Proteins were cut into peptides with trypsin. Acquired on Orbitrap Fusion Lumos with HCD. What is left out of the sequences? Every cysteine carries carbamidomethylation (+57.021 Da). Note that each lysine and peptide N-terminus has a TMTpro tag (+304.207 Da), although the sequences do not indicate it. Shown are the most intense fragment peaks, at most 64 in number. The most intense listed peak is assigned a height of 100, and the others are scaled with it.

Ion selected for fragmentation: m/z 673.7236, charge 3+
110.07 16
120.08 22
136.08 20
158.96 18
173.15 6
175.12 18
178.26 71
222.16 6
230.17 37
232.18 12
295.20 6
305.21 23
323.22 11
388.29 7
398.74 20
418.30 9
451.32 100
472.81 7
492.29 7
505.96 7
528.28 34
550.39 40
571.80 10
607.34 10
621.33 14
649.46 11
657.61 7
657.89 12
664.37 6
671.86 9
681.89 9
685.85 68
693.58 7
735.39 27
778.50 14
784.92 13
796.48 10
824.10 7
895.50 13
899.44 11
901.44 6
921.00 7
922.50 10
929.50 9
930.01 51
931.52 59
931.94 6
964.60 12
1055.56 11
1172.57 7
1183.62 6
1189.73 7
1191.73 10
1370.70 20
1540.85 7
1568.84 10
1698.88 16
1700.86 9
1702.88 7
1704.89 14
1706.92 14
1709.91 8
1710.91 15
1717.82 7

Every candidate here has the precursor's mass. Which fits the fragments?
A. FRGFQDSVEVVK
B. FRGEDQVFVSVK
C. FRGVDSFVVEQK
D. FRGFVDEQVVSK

A
Matched b and y fragment ions: 14 for A, 5 for B, 3 for C and 3 for D.

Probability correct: 99%
Matched peaks: 451.32 [y(1)]; 550.39 [y(2)]; 649.46 [y(3)]; 778.50 [y(4)]; 964.60 [y(6)]; 1055.56 [b(6)]; 528.28 [b(6)++]; 571.80 [b(7)++]; 621.33 [b(8)++]; 1370.70 [b(9)]; 685.85 [b(9)++]; 735.39 [b(10)++]; 1568.84 [b(11)]; 784.92 [b(11)++]; 1540.85 [a(11)]; 120.08 [imm. F]; 305.21 [cleaved tag]